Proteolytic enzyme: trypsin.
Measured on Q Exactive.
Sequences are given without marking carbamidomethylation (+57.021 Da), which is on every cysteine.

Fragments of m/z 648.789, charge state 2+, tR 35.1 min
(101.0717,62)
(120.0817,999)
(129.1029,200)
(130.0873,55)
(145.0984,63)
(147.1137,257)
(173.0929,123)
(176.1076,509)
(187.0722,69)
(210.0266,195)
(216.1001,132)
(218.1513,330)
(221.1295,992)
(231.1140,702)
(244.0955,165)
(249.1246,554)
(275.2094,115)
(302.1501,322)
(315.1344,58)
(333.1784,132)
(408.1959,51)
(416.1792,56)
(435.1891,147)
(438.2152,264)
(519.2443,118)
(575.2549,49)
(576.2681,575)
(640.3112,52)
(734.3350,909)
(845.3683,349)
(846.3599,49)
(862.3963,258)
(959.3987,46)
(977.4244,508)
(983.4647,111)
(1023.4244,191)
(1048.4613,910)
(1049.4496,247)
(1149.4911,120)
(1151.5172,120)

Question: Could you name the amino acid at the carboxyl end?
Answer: Residue: lysine (K).

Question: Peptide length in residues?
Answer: The peptide has 13 residues.

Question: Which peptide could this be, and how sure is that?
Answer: FTADQSAGGEDAK (0.99)

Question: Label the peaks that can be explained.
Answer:
immonium Q: 101.0717
immonium F: 120.0817
y1-H2O: 129.1029
y1-NH3: 130.0873
internal-TA-CO: 145.0984
y1: 147.1137
internal-TA: 173.0929
internal-AD: 187.0722
internal-QS: 216.1001
y2: 218.1513
a2: 221.1295
b2-H2O: 231.1140
internal-DQ: 244.0955
b2: 249.1246
b3-H2O: 302.1501
internal-ADQ: 315.1344
y3: 333.1784
internal-TADQ: 416.1792
b4: 435.1891
y5: 519.2443
y12 2+: 575.2549
y6: 576.2681
y8: 734.3350
y9-NH3: 845.3683
y9: 862.3963
y10: 977.4244
y11: 1048.4613

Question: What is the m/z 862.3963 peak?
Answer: At m/z 862.3963: y9, corresponding to the last 9 residues (QSAGGEDAK), charge 1+.

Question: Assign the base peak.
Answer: That's immonium F at m/z 120.0817, in other words the immonium ion of phenylalanine.

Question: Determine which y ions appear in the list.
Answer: y1, y2, y3, y5, y6, y8, y9, y10, y11 and y12.

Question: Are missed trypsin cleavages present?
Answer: There are none.